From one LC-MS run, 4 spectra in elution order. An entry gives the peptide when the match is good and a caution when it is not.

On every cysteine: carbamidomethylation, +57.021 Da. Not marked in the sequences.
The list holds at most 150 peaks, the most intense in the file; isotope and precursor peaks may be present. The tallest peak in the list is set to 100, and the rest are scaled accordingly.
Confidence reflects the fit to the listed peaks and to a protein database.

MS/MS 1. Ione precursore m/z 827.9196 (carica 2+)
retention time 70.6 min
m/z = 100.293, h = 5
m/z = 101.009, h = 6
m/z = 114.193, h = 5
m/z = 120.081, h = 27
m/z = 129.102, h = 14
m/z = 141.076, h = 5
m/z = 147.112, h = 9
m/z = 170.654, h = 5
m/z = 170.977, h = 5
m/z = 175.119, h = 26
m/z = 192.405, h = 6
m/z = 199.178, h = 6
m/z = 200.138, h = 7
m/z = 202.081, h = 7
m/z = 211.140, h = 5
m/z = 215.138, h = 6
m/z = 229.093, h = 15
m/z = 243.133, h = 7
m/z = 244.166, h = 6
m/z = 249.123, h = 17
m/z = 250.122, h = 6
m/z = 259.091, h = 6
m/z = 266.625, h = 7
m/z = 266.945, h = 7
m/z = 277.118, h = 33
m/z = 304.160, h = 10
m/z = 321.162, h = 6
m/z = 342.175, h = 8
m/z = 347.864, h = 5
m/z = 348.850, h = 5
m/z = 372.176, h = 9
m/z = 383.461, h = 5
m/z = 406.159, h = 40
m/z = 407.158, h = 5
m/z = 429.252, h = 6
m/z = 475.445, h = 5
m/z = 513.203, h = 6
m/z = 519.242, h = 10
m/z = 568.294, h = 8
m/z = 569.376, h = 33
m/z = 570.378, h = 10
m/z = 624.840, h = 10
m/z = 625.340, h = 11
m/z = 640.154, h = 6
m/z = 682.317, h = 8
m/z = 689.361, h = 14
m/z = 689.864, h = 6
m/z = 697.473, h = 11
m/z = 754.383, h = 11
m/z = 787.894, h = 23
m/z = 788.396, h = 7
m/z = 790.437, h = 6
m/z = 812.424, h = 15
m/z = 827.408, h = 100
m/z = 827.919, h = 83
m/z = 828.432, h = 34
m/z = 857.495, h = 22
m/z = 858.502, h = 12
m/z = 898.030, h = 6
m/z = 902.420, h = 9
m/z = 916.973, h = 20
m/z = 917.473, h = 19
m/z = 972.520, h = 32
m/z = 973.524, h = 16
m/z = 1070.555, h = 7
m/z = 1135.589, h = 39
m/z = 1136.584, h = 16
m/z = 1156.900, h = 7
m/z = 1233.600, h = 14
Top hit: FEELYDCKPAIIR isolated at M+1
Est. probability: 0.99
Not ruled out: -
Interpreted peaks: y(1) 175.119; y(5) 569.376; y(6) 697.473; y(7) 857.495; y(7)²⁺ 429.252; y(8) 972.520; y(9) 1135.589; y(9)²⁺ 568.294; y(10)²⁺ 624.840; y(11)²⁺ 689.361; b(2) 277.118; b(3) 406.159; b(4) 519.242; b(5) 682.317; a(2) 249.123; int EL-CO 215.138; int EL 243.133; int EE 259.091; int EEL 372.176; Imm-F 120.081; y(5) iso1 570.378; y(10)²⁺ iso1 625.340; y(11)²⁺ iso1 689.864; y(7) iso1 858.502; y(8) iso1 973.524; y(9) iso1 1136.584

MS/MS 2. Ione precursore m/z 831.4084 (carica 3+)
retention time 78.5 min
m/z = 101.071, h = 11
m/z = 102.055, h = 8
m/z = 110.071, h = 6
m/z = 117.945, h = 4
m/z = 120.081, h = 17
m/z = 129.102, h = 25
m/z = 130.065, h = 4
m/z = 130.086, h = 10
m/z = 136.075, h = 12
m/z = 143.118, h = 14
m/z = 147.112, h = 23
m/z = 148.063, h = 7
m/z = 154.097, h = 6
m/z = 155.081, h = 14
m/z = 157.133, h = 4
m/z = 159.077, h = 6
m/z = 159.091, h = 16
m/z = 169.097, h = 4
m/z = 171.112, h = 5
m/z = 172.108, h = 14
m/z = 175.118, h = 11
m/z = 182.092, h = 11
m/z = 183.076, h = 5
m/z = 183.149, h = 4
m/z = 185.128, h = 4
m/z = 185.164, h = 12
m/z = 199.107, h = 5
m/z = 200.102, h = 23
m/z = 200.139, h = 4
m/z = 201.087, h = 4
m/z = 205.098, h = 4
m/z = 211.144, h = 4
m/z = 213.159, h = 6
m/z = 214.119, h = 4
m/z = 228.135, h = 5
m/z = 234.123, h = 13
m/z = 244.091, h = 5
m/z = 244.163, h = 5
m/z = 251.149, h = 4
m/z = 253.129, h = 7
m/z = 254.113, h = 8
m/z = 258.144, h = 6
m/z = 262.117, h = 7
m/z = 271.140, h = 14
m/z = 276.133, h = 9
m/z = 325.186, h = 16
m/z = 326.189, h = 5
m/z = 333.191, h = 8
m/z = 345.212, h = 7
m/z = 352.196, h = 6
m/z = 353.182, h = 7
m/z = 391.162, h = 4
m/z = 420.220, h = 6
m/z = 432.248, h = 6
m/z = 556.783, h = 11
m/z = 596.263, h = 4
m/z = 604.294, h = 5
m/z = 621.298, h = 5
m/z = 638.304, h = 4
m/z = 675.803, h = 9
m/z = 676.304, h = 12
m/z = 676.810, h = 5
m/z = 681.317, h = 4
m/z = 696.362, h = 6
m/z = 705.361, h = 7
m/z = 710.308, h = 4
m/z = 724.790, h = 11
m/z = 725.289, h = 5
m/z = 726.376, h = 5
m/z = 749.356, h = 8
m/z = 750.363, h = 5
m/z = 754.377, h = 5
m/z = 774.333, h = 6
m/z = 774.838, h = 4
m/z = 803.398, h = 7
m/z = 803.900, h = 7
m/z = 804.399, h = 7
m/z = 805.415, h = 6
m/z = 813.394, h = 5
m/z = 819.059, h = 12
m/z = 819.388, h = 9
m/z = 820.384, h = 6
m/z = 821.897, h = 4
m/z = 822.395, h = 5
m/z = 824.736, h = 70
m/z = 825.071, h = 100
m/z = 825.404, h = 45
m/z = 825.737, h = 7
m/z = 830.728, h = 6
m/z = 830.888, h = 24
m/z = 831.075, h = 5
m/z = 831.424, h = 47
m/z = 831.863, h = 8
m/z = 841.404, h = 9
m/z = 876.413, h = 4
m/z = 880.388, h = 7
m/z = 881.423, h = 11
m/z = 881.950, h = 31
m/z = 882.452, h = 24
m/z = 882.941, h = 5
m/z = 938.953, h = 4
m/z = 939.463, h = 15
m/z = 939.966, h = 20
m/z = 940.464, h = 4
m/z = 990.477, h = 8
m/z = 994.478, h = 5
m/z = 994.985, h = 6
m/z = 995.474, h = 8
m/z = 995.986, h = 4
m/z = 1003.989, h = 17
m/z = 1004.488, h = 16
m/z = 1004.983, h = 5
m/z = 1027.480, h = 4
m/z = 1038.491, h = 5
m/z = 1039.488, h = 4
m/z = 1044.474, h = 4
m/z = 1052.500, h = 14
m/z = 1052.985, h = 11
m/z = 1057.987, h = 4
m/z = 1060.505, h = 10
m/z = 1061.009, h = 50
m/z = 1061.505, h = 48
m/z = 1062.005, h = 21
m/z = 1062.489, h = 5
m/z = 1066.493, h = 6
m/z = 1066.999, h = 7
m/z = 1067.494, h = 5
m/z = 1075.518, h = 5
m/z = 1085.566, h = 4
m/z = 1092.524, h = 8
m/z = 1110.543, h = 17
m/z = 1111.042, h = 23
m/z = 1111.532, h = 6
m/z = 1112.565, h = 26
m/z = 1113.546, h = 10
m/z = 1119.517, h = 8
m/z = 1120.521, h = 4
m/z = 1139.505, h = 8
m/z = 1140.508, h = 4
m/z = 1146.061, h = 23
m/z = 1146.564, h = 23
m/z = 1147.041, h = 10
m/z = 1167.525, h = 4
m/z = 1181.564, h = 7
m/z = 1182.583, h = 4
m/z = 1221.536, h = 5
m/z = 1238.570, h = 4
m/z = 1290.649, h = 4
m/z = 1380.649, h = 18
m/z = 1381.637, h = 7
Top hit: QAAVNEDGVVDRELLMQNSSWK isolated at M+3
Est. probability: 0.60
Not ruled out: QAAVN(deam)EDGVVDRELLMQNSSWK isolated at M+2, probability 0.35
Interpreted peaks, assuming the first: y(1) 147.112; y(2) 333.191; y(3) 420.220; y(5) 621.298; y(6) 749.356; y(7) 880.388; y(11)²⁺ 696.362; y(13)²⁺ 803.398; y(16)²⁺ 938.953; y(18)²⁺ 1060.505; b(2) 200.102; b(3) 271.140; b(15)²⁺ 805.415; y(1)-H2O 129.102; y(1)-NH3 130.086; y(17)-H2O²⁺ 994.478; b(2)-H2O 182.092; b(2)-NH3 183.076; b(3)-H2O 253.129; b(3)-NH3 254.113; b(4)-H2O 352.196; b(4)-NH3 353.182; b(6)-NH3 596.263; b(7)-H2O 710.308; a(1) 101.071; a(2) 172.108; parent-NH3³⁺ 824.736; Imm-E 102.055; Imm-W 159.091; y(6) iso1 750.363; y(13)²⁺ iso1 803.900; y(13)²⁺ iso2 804.399; parent-NH3³⁺ iso1 825.071; parent-NH3³⁺ iso2 825.404; parent-NH3³⁺ iso3 825.737; y(16)²⁺ iso1 939.463; y(16)²⁺ iso2 939.966; y(16)²⁺ iso3 940.464; y(17)-H2O²⁺ iso1 994.985; y(18)²⁺ iso1 1061.009; y(18)²⁺ iso2 1061.505; y(18)²⁺ iso3 1062.005

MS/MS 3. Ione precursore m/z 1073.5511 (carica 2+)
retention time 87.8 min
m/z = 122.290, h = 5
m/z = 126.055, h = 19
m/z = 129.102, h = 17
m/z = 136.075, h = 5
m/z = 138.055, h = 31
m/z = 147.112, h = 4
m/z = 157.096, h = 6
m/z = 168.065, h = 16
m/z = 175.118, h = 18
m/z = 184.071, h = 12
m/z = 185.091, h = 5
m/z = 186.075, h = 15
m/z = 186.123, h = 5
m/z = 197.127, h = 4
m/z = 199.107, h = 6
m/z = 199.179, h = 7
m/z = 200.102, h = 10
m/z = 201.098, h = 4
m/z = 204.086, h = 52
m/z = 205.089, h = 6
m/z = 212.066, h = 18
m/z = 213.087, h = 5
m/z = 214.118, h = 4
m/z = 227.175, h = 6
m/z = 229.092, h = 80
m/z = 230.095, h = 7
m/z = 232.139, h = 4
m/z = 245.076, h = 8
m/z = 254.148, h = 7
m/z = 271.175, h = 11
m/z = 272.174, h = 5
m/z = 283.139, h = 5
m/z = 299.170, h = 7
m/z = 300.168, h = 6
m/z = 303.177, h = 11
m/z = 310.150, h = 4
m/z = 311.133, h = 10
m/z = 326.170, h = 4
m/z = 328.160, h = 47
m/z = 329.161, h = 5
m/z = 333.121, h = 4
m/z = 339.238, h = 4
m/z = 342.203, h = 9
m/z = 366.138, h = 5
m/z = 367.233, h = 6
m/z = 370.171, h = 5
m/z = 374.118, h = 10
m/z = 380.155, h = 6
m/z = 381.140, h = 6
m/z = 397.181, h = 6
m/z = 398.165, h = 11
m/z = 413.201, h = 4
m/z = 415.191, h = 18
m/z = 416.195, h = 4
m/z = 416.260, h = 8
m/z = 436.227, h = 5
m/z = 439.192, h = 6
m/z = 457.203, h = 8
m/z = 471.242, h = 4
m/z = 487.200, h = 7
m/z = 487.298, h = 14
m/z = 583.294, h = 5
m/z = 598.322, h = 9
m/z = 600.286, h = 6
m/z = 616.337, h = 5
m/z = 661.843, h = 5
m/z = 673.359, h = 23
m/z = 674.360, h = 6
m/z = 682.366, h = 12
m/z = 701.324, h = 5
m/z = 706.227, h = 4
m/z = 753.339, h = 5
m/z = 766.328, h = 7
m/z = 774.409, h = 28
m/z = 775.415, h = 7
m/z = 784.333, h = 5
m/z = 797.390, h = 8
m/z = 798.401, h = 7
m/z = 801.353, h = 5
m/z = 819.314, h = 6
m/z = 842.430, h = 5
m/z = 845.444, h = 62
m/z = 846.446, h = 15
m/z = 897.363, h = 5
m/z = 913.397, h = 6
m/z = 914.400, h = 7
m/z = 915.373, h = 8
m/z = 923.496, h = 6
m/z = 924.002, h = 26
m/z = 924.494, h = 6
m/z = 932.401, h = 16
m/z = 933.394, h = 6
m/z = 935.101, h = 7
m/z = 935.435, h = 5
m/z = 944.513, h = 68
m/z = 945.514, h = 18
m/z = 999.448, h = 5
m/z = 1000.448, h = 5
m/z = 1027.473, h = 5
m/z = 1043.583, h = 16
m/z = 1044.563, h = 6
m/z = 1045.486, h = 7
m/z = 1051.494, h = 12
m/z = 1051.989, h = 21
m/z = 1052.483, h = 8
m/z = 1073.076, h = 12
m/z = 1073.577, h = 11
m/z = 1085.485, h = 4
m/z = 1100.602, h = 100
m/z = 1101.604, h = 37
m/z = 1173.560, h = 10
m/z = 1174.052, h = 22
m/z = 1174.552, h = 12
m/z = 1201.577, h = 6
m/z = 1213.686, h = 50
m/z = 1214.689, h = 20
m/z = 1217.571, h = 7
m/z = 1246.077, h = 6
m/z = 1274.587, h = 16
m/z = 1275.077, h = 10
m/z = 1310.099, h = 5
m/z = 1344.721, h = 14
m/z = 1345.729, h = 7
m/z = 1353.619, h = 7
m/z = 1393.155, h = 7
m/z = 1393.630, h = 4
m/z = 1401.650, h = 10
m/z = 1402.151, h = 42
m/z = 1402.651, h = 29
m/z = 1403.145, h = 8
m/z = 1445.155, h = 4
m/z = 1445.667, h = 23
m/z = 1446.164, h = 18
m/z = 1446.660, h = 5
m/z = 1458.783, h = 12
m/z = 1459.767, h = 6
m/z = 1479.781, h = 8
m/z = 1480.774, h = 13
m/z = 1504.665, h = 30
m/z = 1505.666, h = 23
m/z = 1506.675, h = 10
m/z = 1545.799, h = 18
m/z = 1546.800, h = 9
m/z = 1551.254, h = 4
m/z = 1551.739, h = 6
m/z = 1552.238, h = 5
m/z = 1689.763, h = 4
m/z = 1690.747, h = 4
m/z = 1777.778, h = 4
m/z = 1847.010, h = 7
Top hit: LLDEESNMLGVVATGEALQR isolated at M+1
Est. probability: 0.99
Not ruled out: -
Interpreted peaks: y(1) 175.118; y(2) 303.177; y(3) 416.260; y(4) 487.298; y(5) 616.337; y(6) 673.359; y(7) 774.409; y(8) 845.444; y(9) 944.513; y(10) 1043.583; y(11) 1100.602; y(12) 1213.686; y(13) 1344.721; y(14) 1458.783; y(15) 1545.799; b(2) 227.175; b(3) 342.203; b(4) 471.242; b(5) 600.286; b(7) 801.353; b(8) 932.401; b(9) 1045.486; b(11) 1201.577; y(5)-H2O 598.322; b(7)-NH3 784.333; b(8)-H2O 914.400; b(8)-NH3 915.373; b(9)-H2O 1027.473; b(10)-NH3 1085.485; a(2) 199.179; int SNM 333.121; int DEE 374.118; int NMLG 416.195; int LDEE 487.200; y(6) iso1 674.360; y(7) iso1 775.415; y(8) iso1 846.446; y(9) iso1 945.514; y(11) iso1 1101.604; y(12) iso1 1214.689; y(13) iso1 1345.729; y(15) iso1 1546.800

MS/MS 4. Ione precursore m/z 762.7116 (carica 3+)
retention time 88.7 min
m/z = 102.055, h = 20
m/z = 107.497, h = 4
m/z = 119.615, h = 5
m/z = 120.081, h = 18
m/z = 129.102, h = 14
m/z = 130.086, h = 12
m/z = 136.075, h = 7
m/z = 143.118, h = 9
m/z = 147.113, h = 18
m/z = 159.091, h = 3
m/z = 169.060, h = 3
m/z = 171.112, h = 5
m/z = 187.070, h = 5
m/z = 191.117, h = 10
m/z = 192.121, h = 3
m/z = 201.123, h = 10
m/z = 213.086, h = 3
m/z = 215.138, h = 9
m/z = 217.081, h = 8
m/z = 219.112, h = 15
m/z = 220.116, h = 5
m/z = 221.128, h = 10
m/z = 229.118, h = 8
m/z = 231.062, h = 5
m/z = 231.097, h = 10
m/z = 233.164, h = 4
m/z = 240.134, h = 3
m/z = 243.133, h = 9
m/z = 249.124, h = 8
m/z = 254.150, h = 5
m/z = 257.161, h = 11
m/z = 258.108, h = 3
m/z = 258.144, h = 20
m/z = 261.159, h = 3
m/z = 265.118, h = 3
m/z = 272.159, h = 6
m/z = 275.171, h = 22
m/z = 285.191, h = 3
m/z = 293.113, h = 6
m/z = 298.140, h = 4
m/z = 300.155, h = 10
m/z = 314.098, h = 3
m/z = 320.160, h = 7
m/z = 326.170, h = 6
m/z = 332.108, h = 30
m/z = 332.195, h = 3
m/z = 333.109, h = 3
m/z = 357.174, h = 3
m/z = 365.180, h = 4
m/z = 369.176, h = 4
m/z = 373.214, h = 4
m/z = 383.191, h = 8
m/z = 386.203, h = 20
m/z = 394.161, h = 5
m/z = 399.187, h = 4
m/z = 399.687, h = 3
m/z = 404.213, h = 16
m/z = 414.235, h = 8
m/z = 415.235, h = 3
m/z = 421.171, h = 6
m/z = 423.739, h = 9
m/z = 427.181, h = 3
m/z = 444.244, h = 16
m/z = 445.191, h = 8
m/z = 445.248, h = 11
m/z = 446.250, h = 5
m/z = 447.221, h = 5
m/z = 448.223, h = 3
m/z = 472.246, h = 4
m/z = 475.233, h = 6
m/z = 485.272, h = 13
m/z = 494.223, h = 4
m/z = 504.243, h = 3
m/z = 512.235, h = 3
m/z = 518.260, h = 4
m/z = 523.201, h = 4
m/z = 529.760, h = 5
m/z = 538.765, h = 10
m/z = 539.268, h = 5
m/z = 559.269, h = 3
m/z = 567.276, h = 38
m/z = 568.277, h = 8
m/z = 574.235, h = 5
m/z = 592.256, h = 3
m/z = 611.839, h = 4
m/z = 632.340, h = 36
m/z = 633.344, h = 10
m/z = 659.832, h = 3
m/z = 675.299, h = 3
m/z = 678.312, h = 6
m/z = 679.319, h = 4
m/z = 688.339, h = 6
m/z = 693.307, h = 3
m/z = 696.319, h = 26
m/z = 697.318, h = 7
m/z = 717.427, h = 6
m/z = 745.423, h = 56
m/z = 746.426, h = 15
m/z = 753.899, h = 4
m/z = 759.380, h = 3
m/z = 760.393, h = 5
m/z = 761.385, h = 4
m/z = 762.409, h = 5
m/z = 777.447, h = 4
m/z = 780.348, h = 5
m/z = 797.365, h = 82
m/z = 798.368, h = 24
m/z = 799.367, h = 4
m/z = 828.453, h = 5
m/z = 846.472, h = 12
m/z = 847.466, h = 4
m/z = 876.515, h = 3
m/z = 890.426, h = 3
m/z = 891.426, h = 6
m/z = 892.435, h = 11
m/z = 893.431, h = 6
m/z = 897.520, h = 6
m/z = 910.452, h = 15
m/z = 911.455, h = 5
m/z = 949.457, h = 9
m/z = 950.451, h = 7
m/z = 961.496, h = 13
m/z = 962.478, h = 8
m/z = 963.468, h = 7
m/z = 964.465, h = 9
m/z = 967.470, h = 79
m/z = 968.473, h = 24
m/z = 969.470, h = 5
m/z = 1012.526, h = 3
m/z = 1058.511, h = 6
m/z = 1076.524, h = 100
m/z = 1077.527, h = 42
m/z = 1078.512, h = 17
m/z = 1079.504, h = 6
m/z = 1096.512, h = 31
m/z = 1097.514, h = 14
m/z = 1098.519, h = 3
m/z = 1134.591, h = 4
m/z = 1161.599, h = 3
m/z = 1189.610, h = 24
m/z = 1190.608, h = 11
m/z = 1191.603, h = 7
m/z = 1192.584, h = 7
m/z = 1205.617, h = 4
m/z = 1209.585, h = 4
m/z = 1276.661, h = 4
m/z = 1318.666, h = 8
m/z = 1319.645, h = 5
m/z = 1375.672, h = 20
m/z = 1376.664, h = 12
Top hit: KGVEAFITDDLEGLTEYEQK isolated at M+1
Est. probability: 0.99
Not ruled out: -
Interpreted peaks: y(1) 147.113; y(2) 275.171; y(3) 404.213; y(4) 567.276; y(5) 696.319; y(6) 797.365; y(6)²⁺ 399.187; y(7) 910.452; y(8) 967.470; y(9) 1096.512; b(3) 285.191; b(4) 414.235; b(5) 485.272; b(6) 632.340; b(7) 745.423; b(7)²⁺ 373.214; b(8) 846.472; b(8)²⁺ 423.739; b(9) 961.496; b(10) 1076.524; b(10)²⁺ 538.765; b(11) 1189.610; b(12)²⁺ 659.832; b(13) 1375.672; b(13)²⁺ 688.339; y(1)-H2O 129.102; y(1)-NH3 130.086; y(2)-H2O 257.161; y(2)-NH3 258.144; y(3)-H2O 386.203; y(5)-H2O 678.312; y(7)-H2O 892.435; y(8)-H2O 949.457; y(8)-H2O²⁺ 475.233; y(9)-H2O 1078.512; b(8)-H2O 828.453; b(9)-H2O²⁺ 472.246; b(10)-H2O 1058.511; b(10)-H2O²⁺ 529.760; a(7) 717.427; int GL-CO 143.118; int EG-H2O 169.060; int GL 171.112; int EG 187.070; int AF-CO 191.117; int VE-CO 201.123; int TE-H2O 213.086; int IT 215.138; int TD 217.081; int AF 219.112; int VE 229.118; int DD 231.062; int TE 231.097; int FI-CO 233.164; int LE 243.133; int GLT-H2O 254.150; int EQ 258.108; int FI 261.159; int EY-CO 265.118; int GLT 272.159; int EY 293.113; int VEA 300.155; int TDD-H2O 314.098; int TDD 332.108; int AFI 332.195; int GVEA 357.174; int TEY 394.161; int YEQ 421.171; int ITDD 445.191; int VEAF 447.221; int TEYE 523.201; Imm-E 102.055; Imm-F 120.081; Imm-Y 136.075; int AF-CO iso1 192.121; int AF iso1 220.116; int TDD iso1 333.109; y(6)²⁺ iso1 399.687; b(4) iso1 415.235; b(10)²⁺ iso1 539.268; y(4) iso1 568.277; b(6) iso1 633.344; y(5)-H2O iso1 679.319; y(5) iso1 697.318; b(7) iso1 746.426; y(6) iso1 798.368; y(6) iso2 799.367; y(7)-H2O iso1 893.431; y(7) iso1 911.455; y(8) iso1 968.473; y(8) iso2 969.470; b(10) iso1 1077.527; y(9) iso1 1097.514; y(9) iso2 1098.519; b(11) iso1 1190.608; b(11) iso2 1191.603; b(13) iso1 1376.664

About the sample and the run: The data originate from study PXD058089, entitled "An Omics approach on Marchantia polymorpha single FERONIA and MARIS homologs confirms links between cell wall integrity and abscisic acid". The sample material stems from Marchantia polymorpha. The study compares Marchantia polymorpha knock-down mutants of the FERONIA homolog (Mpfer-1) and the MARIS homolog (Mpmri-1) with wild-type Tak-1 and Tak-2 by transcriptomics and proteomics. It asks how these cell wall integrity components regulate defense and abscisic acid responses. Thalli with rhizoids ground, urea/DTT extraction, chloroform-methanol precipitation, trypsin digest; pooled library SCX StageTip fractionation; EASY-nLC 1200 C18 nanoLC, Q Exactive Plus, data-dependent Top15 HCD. Digestion enzyme: trypsin. Fragmentation: HCD; instrument: Q Exactive Plus.